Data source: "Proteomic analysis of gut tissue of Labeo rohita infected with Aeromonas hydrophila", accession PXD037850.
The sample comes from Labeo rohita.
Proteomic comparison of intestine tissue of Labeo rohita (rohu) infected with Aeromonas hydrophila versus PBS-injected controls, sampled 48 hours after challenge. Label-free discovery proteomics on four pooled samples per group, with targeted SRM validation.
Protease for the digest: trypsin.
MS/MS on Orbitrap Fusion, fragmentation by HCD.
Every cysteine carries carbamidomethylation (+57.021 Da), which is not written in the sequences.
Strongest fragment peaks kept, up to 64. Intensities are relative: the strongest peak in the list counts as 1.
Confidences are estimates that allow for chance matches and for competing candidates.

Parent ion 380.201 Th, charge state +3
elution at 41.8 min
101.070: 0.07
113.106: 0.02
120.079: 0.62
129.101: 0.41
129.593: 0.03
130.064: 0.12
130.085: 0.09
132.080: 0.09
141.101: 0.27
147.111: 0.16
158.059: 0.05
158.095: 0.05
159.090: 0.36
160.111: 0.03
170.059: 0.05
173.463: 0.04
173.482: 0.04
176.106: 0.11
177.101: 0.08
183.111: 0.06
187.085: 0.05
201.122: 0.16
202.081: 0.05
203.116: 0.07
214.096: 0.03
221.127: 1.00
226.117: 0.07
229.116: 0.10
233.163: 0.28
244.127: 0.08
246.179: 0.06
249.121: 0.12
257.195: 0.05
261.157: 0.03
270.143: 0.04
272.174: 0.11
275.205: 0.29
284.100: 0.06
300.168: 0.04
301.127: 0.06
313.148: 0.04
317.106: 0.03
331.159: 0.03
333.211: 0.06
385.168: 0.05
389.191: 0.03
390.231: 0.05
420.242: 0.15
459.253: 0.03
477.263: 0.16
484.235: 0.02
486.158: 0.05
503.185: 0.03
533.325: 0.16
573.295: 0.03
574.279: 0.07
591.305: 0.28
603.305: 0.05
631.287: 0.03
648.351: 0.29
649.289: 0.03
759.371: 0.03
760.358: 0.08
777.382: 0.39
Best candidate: TFIWNSDKK, 0.99
Mods: none
Monoisotopic mass: 1137.5819 Da
Backbone bonds with an ion: 7 of 8
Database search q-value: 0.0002
Protein: Sodium/potassium-transporting ATPase subunit beta (H4Q32_012121, A0ABQ8ML33)
Protein positions: 13-21
Organism: Labeo rohita
Neutral mass: 1137.581 Da
Residues whose order the peaks leave open: T1-F2
Matched peaks:
ion	m/z
imm. F	120.08
y1-H2O	129.10
y2-NH3²⁺	129.59
y1-NH3	130.09
y1	147.11
imm. W	159.09
internal NS	202.08
a2	221.13
internal FI-CO	233.16
internal DK	244.13
b2	249.12
y2-H2O	257.20
internal FI	261.16
internal IW-CO	272.17
y2	275.21
internal IW	300.17
internal WN	301.13
internal SDK-H2O	313.15
internal NSD	317.11
internal SDK	331.16
y6²⁺	389.19
y3	390.23
y4-H2O	459.25
y4	477.26
internal WNSD	503.19
y5-H2O	573.30
y5-NH3	574.28
y5	591.31
y6-H2O	759.37
y6-NH3	760.36
y6	777.38